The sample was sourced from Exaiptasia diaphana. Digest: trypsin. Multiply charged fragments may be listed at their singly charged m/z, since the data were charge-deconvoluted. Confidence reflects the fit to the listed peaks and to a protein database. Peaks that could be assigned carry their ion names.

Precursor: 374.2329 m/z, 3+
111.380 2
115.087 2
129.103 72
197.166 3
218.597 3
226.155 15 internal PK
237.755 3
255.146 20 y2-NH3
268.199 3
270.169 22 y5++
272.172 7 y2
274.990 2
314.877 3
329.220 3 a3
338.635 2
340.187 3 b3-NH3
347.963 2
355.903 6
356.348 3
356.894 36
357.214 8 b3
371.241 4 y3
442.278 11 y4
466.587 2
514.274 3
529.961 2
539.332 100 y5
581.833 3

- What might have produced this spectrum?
  KIDPKPAVPR (prob. 99%)

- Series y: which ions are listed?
  y2, y3, y4 and y5.

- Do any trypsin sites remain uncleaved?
  It contains 1, located after K1.

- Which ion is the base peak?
  m/z: 539.332 | Ion: y5 | Description: the last 5 residues (PAVPR), charge 1+